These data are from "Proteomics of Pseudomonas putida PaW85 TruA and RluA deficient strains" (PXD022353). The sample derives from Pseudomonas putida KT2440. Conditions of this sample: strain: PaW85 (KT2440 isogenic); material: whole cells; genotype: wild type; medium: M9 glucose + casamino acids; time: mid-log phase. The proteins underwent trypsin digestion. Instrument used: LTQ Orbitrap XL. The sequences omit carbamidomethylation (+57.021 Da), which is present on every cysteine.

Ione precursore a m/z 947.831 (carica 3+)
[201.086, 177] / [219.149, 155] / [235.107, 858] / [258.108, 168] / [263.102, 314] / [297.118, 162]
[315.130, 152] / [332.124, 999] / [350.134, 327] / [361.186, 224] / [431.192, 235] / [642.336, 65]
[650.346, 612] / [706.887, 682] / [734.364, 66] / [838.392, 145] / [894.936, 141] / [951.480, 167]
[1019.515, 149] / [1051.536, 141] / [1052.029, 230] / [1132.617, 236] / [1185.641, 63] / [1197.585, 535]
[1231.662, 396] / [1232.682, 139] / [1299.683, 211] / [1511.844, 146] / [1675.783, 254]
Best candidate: VFNMNKPGALLNIVVGGAEGTLIEEGQA, probability 0.60
Marked peaks: {"b13++": 706.887, "b12++": 650.346, "b3": 361.186, "b12": 1299.683, "y2-NH3": 201.086, "y3-NH3": 258.108, "int EGQ-H2O": 297.118, "a2": 219.149, "int EGQ": 315.130, "b14": 1511.844, "b6": 734.364, "b11": 1185.641}